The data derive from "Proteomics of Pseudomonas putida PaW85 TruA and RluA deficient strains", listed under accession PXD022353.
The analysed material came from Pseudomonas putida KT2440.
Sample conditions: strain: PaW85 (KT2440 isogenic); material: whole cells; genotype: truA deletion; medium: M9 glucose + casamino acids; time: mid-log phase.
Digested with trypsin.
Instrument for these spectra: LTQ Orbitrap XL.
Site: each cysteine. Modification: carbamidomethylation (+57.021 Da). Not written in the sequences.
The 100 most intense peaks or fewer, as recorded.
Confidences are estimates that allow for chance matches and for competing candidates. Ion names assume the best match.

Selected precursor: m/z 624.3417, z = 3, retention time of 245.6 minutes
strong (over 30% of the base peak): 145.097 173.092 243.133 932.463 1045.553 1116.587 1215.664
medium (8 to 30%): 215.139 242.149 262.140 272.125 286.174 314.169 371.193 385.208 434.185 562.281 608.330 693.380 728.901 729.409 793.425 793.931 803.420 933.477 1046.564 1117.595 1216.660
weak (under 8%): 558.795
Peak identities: 262.140 = y(2) +DK, 434.185 = y(4) +GD, 562.281 = y(5) +K, 803.420 = y(8) +AAV, 932.463 = y(9) +E, 1045.553 = y(10) +L, 1116.587 = y(11) +A, 558.795 = y(11)(2+), 1215.664 = y(12) +V, 608.330 = y(12)(2+), 693.380 = y(14)(2+) +AV, 728.901 = y(15)(2+) +A, 793.425 = y(16)(2+) +E, 173.092 = b(2) +TA, 286.174 = b(3) +I, 145.097 = a(2), 215.139 = internal IE-28, 242.149 = internal AAV, 243.133 = internal IE, 272.125 = internal EAA, 314.169 = internal AIE, 371.193 = internal EAAV, 385.208 = internal AIEA, 729.409 = y(15)(2+) iso1, 793.931 = y(16)(2+) iso1, 1046.564 = y(10) iso1, 1117.595 = y(11) iso1, 1216.660 = y(12) iso1
Putative IDs:
* TAIEAAVVALEAAVKGDDK [confident]
Molecular formula: C81H139N21O29
Monoisotopic mass: 1870.0048 Da
Precursor mass error: -0.8 ppm
Share of listed intensity explained: 99%
Bonds covered: 12 of 18
Protein: Chaperone protein DnaK (dnaK, Q88DU2)
Residues: 563-581
Measured neutral mass: 1870.003 Da
Residues the ladder does not order: T1-A2, A6-V7, A12-V14, G16-D17, D18-K19